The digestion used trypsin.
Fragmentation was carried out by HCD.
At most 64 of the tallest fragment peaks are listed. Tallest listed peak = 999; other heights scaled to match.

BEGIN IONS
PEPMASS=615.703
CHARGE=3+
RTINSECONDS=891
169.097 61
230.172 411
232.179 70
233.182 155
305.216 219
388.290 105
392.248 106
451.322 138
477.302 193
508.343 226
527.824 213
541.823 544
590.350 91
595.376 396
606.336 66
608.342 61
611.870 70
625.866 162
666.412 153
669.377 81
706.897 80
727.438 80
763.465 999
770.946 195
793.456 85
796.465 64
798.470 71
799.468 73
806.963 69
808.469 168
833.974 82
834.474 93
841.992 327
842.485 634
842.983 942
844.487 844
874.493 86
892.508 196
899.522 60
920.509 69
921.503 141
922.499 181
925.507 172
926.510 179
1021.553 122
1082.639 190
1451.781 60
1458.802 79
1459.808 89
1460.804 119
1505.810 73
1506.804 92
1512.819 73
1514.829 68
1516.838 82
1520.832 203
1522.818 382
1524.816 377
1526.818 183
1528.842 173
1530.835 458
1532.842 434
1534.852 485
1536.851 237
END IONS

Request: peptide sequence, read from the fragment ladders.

The precursor m/z of 615.703 at charge 3+ translates to a neutral mass of 1844.087 Da.

y fragments, read from the C-terminus, starting with one water and one proton (19.018):
y1 451.322: +432.304 = K(+304.21)
y2 508.343: +57.021 = G
y3 595.376: +87.033 = S
y4 666.412: +71.036 = A
y5 763.465: +97.053 = P
y6 892.508: +129.043 = E
y7 1021.553: +129.045 = E
MH+ minus the last y ion: 823.54 = a gap that may be K(+304.21) + S, after taking off the terminal +304.21 (this step gives no order)

The b series is read from the N-terminus and starts from a proton (1.007):
b1 392.248: +391.241 = S with the terminal +304.21
b? 1082.639: +690.391 = unidentified residues

Joining the ladders at b 392.248 and y 1021.553: 432.30 = K(+304.21)

Peptide: (+304.21)-SK(+304.21)EEPASGK(+304.21) | calculated mass: 1844.083 Da.

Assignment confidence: 0.99
Labelled peaks:
305.216  whole tag
392.248  b1
451.322  y1
477.302  b3(2+)
508.343  y2
541.823  b4(2+)
590.350  b5(2+)
595.376  y3
625.866  b6(2+)
666.412  y4
669.377  b7(2+)
727.438  y8(2+)
763.465  y5
874.493  y6-18
892.508  y6
1021.553  y7
1082.639  b4